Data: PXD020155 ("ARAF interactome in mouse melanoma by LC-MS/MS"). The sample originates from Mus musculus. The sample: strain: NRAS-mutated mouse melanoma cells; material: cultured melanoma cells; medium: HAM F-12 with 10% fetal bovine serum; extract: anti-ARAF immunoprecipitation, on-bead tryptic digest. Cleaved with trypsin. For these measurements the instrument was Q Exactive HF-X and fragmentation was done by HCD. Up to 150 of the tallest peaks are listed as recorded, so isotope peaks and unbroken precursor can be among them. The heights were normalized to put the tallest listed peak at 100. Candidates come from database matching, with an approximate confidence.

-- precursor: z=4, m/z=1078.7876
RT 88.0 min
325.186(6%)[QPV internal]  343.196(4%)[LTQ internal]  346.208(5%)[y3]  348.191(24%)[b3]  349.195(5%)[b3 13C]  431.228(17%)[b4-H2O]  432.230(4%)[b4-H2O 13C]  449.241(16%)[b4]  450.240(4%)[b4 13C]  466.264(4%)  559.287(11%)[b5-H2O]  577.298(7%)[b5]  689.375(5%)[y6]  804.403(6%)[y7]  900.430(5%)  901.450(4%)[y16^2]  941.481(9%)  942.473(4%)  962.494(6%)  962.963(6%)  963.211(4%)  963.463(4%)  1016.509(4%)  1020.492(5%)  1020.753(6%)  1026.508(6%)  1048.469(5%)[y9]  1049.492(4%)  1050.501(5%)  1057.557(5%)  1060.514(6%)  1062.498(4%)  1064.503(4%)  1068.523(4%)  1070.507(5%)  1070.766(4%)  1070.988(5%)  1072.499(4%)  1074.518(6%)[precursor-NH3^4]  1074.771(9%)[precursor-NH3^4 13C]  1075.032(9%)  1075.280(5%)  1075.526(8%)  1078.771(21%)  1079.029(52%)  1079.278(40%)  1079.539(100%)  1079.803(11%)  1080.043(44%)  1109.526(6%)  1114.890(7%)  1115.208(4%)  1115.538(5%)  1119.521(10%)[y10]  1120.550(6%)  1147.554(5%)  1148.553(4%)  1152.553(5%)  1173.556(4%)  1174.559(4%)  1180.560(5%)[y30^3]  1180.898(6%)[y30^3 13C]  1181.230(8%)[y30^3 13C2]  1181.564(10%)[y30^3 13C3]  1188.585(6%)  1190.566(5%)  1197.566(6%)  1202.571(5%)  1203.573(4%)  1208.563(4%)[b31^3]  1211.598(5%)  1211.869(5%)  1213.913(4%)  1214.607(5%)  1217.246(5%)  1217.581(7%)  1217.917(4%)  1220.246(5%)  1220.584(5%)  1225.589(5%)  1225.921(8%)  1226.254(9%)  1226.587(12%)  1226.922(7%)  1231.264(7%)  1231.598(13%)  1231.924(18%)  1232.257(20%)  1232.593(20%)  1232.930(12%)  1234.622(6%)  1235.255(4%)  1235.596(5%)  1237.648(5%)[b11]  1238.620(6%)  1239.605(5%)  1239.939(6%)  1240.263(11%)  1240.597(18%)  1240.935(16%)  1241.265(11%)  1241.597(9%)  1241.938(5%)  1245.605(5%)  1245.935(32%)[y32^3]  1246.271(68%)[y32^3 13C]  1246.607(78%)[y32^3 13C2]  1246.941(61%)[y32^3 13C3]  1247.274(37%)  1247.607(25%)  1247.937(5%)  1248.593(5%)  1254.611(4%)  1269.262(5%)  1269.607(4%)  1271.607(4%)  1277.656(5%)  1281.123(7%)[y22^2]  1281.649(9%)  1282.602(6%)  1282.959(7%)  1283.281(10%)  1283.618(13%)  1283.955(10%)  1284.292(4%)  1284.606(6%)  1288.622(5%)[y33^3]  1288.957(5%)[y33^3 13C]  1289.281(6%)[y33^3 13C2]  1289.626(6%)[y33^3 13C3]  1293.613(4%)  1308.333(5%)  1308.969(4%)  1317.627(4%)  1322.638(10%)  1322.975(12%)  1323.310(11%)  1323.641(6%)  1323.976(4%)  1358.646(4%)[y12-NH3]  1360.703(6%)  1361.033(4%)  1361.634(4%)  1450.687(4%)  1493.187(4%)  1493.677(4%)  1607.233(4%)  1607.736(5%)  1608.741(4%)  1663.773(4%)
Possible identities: {"SFLTQPVTLLDIYTHWQQTSELGQKQKAEDDETLQAK with a sodium ion in place of a proton (+21.982 Da) (unlocalised)": "40%"}
Observed mass: 4311.121 Da